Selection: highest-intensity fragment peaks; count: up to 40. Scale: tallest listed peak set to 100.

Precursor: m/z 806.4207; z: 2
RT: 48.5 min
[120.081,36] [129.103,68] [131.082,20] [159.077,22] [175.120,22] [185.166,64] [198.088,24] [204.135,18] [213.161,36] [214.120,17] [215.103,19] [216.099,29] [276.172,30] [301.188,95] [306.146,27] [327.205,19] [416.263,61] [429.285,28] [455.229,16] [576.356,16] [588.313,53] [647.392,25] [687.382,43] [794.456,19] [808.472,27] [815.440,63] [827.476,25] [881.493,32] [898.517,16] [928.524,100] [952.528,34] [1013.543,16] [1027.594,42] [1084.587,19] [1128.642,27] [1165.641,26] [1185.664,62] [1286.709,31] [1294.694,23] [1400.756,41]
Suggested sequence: DVIAEADAGGSPALVAR
Confidence: 0.90
PTMs: none
Bonds covered: 6 of 16
Residues the ladder does not order: D1-V2, I3-E5, G9-A16
Ions assigned:
175.120,y1
215.103,b2
827.476,y9
881.493,y10-NH3
898.517,y10
1013.543,y11
1084.587,y12
Further peaks fit a co-eluting peptide: IVNTGTVLQVGDGIAR (2+), giving b2 213.161, b3 327.205, y4 416.263, y6 588.313, y7 687.382, y8 815.440, y9 928.524, y10 1027.594, y11 1128.642, y12 1185.664, y13 1286.709, y14 1400.756

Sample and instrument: Digestion was done with trypsin. Fragmentation was done with HCD.